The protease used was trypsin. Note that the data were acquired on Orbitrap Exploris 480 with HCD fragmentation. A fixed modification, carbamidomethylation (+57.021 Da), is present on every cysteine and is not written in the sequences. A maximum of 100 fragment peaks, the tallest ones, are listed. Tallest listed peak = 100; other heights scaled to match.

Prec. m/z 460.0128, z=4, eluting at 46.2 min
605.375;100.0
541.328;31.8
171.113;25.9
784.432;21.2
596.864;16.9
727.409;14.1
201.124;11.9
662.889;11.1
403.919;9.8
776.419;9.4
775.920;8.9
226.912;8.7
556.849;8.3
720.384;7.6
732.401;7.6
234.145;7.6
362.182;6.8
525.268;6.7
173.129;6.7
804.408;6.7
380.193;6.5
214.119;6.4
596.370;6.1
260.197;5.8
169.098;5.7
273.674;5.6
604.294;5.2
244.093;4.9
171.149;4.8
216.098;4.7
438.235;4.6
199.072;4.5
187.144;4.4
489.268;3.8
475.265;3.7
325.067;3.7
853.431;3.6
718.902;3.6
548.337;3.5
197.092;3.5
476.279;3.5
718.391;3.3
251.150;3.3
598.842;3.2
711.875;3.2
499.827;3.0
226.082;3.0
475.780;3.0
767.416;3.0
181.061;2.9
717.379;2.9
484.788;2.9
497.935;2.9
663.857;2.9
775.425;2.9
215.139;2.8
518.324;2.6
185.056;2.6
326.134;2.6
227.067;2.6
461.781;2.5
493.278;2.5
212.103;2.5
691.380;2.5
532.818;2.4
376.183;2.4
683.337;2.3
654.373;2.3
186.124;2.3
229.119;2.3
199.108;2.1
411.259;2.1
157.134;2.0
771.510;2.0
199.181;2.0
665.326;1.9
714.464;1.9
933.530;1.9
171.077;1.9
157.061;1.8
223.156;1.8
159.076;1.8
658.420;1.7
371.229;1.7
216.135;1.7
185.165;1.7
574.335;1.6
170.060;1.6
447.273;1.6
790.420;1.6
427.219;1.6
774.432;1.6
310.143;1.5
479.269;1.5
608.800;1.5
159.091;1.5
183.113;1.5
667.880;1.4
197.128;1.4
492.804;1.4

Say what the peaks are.
260.197 [y2]; 658.420 [y5]; 771.510 [y6]; 499.827 [y8^2]; 556.849 [y9^2]; 605.375 [y10^2]; 403.919 [y10^3]; 662.889 [y11^2]; 727.409 [y12^2]; 784.432 [y13^2]; 171.113 [b2]; 371.229 [y3-18]; 548.337 [y9-17^2]; 596.370 [y10-18^2]; 596.864 [y10-17^2]; 654.373 [y11-17^2]; 718.902 [y12-17^2]; 775.425 [y13-18^2]; 775.920 [y13-17^2]; 186.124 [VN-28 internal]; 212.103 [PN internal]; 214.119 [VN internal]; 216.098 [NE-28 internal]; 226.082 [NE-18 internal]; 244.093 [NE internal]; 776.419 [y13-17^2 M+1]

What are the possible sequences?
AVVNEDPNARLIRELK
Posterior probability: 0.99

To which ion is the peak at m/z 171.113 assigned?
m/z: 171.113 | Ion: b2 | Description: the first 2 residues (AV), charge 1+

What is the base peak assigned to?
The m/z 605.375 peak is y10^2, meaning the last 10 residues (PNARLIRELK), charge 2+.